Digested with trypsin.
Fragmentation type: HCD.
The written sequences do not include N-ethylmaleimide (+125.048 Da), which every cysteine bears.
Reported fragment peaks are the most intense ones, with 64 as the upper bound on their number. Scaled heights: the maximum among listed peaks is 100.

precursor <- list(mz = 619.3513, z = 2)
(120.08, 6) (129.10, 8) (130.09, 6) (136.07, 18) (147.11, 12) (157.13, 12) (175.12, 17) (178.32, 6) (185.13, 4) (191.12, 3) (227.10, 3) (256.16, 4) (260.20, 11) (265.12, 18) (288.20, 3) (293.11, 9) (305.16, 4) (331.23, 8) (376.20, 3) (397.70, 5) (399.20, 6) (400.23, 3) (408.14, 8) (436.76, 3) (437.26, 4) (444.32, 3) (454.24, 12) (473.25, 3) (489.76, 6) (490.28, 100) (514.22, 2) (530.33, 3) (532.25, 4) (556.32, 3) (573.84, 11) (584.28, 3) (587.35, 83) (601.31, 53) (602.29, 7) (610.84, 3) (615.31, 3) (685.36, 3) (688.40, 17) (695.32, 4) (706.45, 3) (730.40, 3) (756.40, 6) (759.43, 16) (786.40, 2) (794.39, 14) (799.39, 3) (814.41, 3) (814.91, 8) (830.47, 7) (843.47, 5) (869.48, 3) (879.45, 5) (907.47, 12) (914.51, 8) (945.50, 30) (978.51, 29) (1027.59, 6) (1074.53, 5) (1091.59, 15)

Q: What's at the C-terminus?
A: The residue is lysine (K).

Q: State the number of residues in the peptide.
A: The peptide has 10 residues.

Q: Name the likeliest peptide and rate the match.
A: M[+15.9949]RLDYVLALK
Certainty: very strong

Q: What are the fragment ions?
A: {"y1-H2O": 129.10, "y1-NH3": 130.09, "Imm-Y": 136.07, "y1": 147.11, "y2": 260.20, "y3": 331.23, "b6 2+": 397.70, "y4": 444.32, "b7 2+": 454.24, "b8 2+": 489.76, "b4": 532.25, "precursor-CH4SO 2+": 587.35, "precursor-NH3 2+": 610.84, "b5": 695.32, "y6": 706.45, "b6": 794.39, "b7-CH4SO": 843.47, "b7": 907.47, "b8-CH4SO": 914.51, "b8": 978.51, "b9-CH4SO": 1027.59, "b9": 1091.59}

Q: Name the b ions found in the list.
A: b4, b5, b6, b7, b8 and b9.